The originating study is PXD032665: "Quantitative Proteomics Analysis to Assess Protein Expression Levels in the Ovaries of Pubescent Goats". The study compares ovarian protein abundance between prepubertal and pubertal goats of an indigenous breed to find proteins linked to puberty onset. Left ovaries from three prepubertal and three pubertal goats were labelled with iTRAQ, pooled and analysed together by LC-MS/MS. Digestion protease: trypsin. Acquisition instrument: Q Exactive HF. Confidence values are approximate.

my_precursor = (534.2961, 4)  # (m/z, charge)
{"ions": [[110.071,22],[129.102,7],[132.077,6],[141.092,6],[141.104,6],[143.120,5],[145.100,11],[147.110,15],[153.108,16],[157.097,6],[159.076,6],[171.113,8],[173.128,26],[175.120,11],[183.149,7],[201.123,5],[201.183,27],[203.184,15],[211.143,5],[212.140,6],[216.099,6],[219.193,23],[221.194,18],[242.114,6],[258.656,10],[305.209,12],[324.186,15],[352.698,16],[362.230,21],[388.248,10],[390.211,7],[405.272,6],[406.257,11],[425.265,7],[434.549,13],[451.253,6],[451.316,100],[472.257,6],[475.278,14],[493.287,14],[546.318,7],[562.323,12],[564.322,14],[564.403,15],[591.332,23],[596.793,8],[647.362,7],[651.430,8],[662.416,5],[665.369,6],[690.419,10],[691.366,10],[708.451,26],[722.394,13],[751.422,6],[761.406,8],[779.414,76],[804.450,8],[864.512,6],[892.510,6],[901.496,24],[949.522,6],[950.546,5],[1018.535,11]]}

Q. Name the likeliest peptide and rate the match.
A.
1. (+304.21)-GATGVNQSLTPIEHHLR, probability 0.99

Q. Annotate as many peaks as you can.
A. 901.496: y7, 591.332: b4, 110.071: immonium H, 362.230: b1, 562.323: y4, 175.120: y1, 690.419: b5, 691.366: y5, 804.450: b6, 425.265: y3, 451.253: y7(2+), 405.272: a2, 662.416: a5

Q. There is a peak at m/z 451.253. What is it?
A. That's y7(2+) at m/z 451.253, in other words the last 7 residues (PIEHHLR), charge 2+.

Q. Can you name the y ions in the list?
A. y1, y3, y4, y5 and y7.

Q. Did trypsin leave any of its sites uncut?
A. Zero missed sites.